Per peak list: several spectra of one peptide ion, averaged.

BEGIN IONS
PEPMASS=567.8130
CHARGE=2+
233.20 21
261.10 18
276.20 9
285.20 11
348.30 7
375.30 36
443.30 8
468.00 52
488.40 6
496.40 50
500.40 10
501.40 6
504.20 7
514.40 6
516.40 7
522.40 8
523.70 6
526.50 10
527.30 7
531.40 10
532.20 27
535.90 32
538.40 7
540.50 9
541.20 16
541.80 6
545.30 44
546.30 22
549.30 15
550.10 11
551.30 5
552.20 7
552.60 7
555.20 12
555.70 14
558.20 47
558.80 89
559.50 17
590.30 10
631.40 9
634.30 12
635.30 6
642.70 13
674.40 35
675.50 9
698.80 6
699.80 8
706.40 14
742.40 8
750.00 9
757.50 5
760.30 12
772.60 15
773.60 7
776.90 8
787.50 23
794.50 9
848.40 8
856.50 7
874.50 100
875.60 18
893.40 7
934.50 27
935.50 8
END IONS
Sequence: M[Oxidation]ISLEGIVTR
Match confidence: almost certain, 99%
Elemental formula: C48H87N13O16S; Explained intensity: 43%; Source protein: DNA replication licensing factor mcm3 (mcm3, P30666); Residues: 128-137; Protein's organism: Schizosaccharomyces pombe; Order not fixed by the main ion series: M1-I2, T9-R10
Peak identities: 233.20 = a2; 261.10 = b2; 276.20 = y2; 348.30 = b3; 375.30 = y3; 443.30 = b4-H2O; 488.40 = y4; 545.30 = y5; 558.80 = p-H2O(2+); 590.30 = b5; 674.40 = y6; 675.50 = y6 iso1; 742.40 = b7-H2O; 760.30 = b7; 787.50 = y7; 856.50 = y8-H2O; 874.50 = y8; 875.60 = y8 iso1

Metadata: Source species: Schizosaccharomyces pombe. The fragmentation method was CID. Fragments were measured at unit resolution, so match them within 0.5 m/z.